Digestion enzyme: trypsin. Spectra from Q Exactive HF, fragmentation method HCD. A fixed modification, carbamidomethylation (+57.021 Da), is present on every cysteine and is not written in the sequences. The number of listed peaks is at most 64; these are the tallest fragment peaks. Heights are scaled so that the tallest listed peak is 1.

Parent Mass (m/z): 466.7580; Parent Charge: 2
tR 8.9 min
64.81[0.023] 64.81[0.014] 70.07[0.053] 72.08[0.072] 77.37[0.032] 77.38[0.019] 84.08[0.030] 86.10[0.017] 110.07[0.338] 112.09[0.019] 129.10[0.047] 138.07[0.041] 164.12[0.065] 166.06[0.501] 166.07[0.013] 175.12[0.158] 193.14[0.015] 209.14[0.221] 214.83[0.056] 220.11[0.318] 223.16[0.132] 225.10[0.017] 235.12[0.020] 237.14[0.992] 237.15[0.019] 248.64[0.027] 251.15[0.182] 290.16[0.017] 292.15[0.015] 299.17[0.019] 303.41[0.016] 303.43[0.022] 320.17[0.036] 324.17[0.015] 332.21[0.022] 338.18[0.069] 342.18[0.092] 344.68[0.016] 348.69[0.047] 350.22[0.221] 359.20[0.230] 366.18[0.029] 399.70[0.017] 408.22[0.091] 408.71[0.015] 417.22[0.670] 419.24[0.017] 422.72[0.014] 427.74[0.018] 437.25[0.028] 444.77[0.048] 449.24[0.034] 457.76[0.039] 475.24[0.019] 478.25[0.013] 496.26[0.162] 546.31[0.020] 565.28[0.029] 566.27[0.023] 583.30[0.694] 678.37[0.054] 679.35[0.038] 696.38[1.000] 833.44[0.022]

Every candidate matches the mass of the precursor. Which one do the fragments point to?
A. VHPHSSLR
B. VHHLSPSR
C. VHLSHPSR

VHLSHPSR, choice C. Counting the matched b and y ions gives 6 for A, 7 for B and 13 for C.

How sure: 99%
What each peak is:
mz,ion
175.12,y1
359.20,y3
496.26,y4
248.64,y4^2+
583.30,y5
292.15,y5^2+
696.38,y6
348.69,y6^2+
833.44,y7
417.22,y7^2+
237.14,b2
350.22,b3
437.25,b4
342.18,y3-NH3
478.25,y4-H2O
565.28,y5-H2O
566.27,y5-NH3
678.37,y6-H2O
679.35,y6-NH3
408.22,y7-H2O^2+
408.71,y7-NH3^2+
332.21,b3-H2O
419.24,b4-H2O
209.14,a2
457.76,parent-H2O^2+
223.16,HL-CO internal
225.10,SH internal
235.12,HP internal
251.15,HL internal
320.17,HLS-H2O internal
338.18,HLS internal
475.24,HLSH internal
70.07,imm(P)
72.08,imm(V)
86.10,imm(L/I)
110.07,imm(H)
112.09,imm(R-NH3)